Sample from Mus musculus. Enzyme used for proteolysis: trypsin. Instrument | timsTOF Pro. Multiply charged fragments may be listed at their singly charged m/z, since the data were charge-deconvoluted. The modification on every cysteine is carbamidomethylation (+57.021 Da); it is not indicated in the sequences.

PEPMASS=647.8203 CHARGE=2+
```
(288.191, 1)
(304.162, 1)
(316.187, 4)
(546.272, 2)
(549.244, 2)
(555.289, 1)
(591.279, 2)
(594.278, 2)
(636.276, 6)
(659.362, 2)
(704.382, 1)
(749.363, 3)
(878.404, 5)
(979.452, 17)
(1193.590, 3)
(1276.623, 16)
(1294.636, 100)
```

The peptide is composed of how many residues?
10 residues in total.

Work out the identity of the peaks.
549.244 = y(4)+, 636.276 = y(5)+ +S, 749.363 = y(6)+ +I, 878.404 = y(7)+ +E, 979.452 = y(8)+ +T, 1193.590 = y(9)+ +K(hib), 316.187 = b(2)+ +TK(hib), 546.272 = b(4)+ +TE, 659.362 = b(5)+ +I, 288.191 = a(2)+, 1294.636 = parent+

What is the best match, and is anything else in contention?
TK(hib)TEISEMNR (90%)

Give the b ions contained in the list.
b2, b4 and b5.

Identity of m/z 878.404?
Ion: y(7)+. m/z: 878.404. Corresponds to the last 7 residues (EISEMNR), charge 1+.

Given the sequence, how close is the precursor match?
The theoretical m/z is 647.8190, which gives an error of +2.0 ppm.